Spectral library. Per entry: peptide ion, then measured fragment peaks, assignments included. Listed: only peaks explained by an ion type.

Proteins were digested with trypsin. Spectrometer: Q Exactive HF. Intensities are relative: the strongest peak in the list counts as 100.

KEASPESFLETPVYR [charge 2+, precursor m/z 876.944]
120.081=58 (F immonium)
136.075=63 (Y immonium)
175.119=44 (y(1))
240.133=51 (b(2)-H2O)
258.144=25 (b(2))
311.172=18 (b(3)-H2O)
314.136=30 (int(SPE))
329.182=21 (b(3))
398.202=37 (b(4)-H2O)
416.216=23 (b(4))
517.271=14 (y(4)-NH3)
534.301=41 (y(4))
635.349=50 (y(5))
764.395=26 (y(6))
1111.562=47 (y(9))
1240.616=19 (y(10))
1337.683=100 (y(11))
1424.686=14 (y(12))
1495.733=27 (y(13))
How sure: 99%

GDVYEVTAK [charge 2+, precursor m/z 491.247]
129.103=100 (y(1)-H2O)
136.076=33 (Y immonium)
147.113=21 (y(1))
218.150=22 (y(2))
319.199=15 (y(3))
418.271=13 (y(4))
547.302=11 (y(5))
710.381=13 (y(6))
How sure: 99%

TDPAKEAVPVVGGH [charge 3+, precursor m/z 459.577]
156.077=100 (y(1))
169.134=84 (int(VP-CO))
197.128=36 (int(VP))
213.098=45 (y(2))
217.084=29 (b(2))
270.120=75 (y(3))
369.190=90 (y(4))
428.251=45 (int(KEAV))
468.258=36 (y(5))
565.312=59 (y(6))
How sure: 99%

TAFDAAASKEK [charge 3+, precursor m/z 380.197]
120.081=100 (F immonium)
129.102=61 (y(1)-H2O)
130.086=12 (y(1)-NH3)
145.097=52 (a(2))
147.113=16 (y(1))
155.081=5 (b(2)-H2O)
173.092=15 (b(2))
258.109=10 (int(DAA))
258.144=12 (y(2)-H2O)
276.155=10 (y(2))
329.149=4 (int(DAAA))
334.139=17 (int(AFD))
404.251=7 (y(3))
491.284=14 (y(4))
562.321=16 (y(5))
633.357=13 (y(6))
704.393=13 (y(7))
819.422=13 (y(8))
How sure: 99%

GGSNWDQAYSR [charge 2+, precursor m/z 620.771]
129.112=17 (R immonium)
136.075=96 (Y immonium)
158.092=12 (y(1)-NH3)
159.091=76 (W immonium)
175.119=85 (y(1))
184.071=21 (b(3)-H2O)
200.103=10 (int(QA))
202.082=21 (b(3))
244.092=11 (int(DQ))
245.126=18 (y(2)-NH3)
262.150=33 (y(2))
298.114=13 (b(4)-H2O)
315.129=16 (int(DQA))
408.189=10 (y(3)-NH3)
425.213=33 (y(3))
496.250=47 (y(4))
606.298=15 (y(5)-H2O)
607.284=27 (y(5)-NH3)
624.309=90 (y(5))
722.316=11 (y(6)-NH3)
739.335=100 (y(6))
925.412=38 (y(7))
How sure: 99%